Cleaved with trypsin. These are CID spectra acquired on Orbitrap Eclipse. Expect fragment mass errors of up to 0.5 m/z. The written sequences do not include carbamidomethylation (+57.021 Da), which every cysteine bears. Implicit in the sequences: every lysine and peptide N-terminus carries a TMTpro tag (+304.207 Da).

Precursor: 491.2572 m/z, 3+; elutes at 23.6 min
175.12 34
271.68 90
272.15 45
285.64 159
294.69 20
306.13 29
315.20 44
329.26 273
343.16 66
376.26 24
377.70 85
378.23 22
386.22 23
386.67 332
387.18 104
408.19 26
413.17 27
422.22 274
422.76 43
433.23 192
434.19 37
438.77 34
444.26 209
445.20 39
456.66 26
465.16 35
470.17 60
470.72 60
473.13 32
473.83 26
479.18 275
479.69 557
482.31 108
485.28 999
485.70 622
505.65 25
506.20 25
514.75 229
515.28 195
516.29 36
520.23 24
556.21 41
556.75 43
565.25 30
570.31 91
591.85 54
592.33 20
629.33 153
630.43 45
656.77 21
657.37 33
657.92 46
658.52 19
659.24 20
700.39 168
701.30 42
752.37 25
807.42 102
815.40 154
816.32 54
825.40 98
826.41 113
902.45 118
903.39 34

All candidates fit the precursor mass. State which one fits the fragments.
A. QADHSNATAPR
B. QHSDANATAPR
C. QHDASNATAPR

Answer: B (QHSDANATAPR).

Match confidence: confident
Assigned peaks: 175.12 y1, 272.15 y2, 285.64 b2^2, 315.20 y6^2, 329.26 b3^2, 343.16 y3, 386.67 b4^2, 408.19 y8^2, 422.22 b5^2, 433.23 b1, 434.19 b1 isotope, 444.26 y4, 445.20 y4 isotope, 479.69 b6^2, 485.28 p-H2O^3, 514.75 b7^2, 515.28 y5, 516.29 y5 isotope, 520.23 y10^2, 565.25 b8^2, 570.31 b2, 629.33 y6 or a3, 657.37 b3, 700.39 y7, 701.30 y7 isotope, 815.40 y8, 816.32 y8 isotope, 825.40 b5-H2O, 826.41 b5-NH3, 902.45 y9, 903.39 y9 isotope